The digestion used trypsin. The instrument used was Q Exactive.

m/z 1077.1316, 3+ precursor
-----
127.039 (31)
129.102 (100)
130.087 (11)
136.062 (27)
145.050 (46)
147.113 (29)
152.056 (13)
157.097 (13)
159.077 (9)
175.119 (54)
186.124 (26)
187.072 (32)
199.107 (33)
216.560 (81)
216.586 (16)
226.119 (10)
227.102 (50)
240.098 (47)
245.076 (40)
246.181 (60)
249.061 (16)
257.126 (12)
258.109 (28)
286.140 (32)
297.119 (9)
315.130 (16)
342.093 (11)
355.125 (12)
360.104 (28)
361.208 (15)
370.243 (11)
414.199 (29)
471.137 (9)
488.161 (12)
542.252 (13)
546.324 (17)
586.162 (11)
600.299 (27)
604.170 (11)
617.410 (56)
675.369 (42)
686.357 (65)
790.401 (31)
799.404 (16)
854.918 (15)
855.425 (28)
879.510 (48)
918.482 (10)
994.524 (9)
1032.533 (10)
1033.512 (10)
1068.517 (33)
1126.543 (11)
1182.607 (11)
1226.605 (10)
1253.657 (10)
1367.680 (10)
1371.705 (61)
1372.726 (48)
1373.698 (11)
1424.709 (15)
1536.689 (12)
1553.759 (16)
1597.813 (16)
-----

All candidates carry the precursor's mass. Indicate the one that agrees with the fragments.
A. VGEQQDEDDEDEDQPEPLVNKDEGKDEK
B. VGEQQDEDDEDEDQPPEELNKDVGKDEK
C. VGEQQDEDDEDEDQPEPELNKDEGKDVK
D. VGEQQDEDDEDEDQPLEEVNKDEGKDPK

Choice C (VGEQQDEDDEDEDQPEPELNKDEGKDVK). Looking at matched b and y ions, we get 9 for A, 11 for B, 16 for C and 7 for D.

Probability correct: 99%
Marked peaks:
  147.113 y1+
  246.181 y2+
  361.208 y3+
  546.324 y5+
  675.369 y6+
  790.401 y7+
  918.482 y8+
  1032.533 y9+
  1371.705 y12+
  686.357 y12++
  1597.813 y14+
  799.404 y14++
  157.097 b2+
  286.140 b3+
  414.199 b4+
  542.252 b5+
  130.087 y1-NH3+
  854.918 y15-NH3++
  129.102 a2+
  297.119 internal GEQ-H2O
  315.130 internal GEQ
  342.093 internal DED-H2O
  360.104 internal DED
  488.161 internal QDED
  855.425 y15-NH3++ iso1